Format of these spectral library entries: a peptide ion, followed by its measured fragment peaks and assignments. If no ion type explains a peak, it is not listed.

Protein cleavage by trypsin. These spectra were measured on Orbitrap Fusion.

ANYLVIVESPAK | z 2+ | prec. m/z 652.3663
743.43 <10000> y7,
842.50 <9424> y8,
349.15 <6880> b3,
186.09 <4922> b2,
630.35 <4055> y6,
136.08 <4033> immonium Y,
955.58 <3718> y9,
402.23 <3408> y4,
315.20 <2991> y3,
129.10 <2595> y1-H2O,
531.28 <2510> y5,
213.16 <2323> int LV,
462.24 <2301> b4,
185.16 <2213> int LV-CO,
1118.64 <1564> y10,
544.28 <1278> b5-NH3,
561.30 <1238> b5,
445.21 <1234> b4-NH3,
249.16 <1189> int YL-CO,
277.15 <1101> int YL,
201.12 <940> y2-NH3
Estimated probability: 99%

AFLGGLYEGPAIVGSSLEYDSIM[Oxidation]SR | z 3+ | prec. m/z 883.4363
1016.44 <10000> y8,
887.39 <9800> y7,
1189.62 <5903> b12,
1076.54 <5664> b11,
724.33 <4221> y6,
952.44 <4014> y8-CH4SO,
609.30 <4009> y5,
1360.61 <3716> y12,
1129.52 <3323> y9,
409.19 <2407> y3,
559.32 <2314> b6,
908.45 <2086> b9,
851.43 <1903> b8,
1288.69 <1886> b13,
660.33 <1859> y6-CH4SO,
219.11 <1700> b2,
191.12 <1628> a2,
1216.55 <1628> y10,
531.33 <1587> a6,
262.15 <1523> y2,
1459.67 <1453> y13,
545.30 <1428> y5-CH4SO,
722.38 <1294> b7,
1171.61 <1233> b12-H2O,
243.13 <1169> int LE
Estimated probability: 99%

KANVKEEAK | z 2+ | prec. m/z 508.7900
129.10 <10000> y1-H2O,
500.28 <9243> precursor-NH3^2,
218.15 <7964> y2,
799.43 <6377> b7,
888.48 <4282> y8,
499.78 <4026> precursor-H2O^2,
870.47 <3359> b8,
817.45 <3071> y7,
413.25 <2532> b4,
444.74 <2250> y8^2,
476.24 <2163> y4,
147.11 <1975> y1,
329.18 <1852> y3-H2O,
130.09 <1637> y1-NH3
Estimated probability: 99%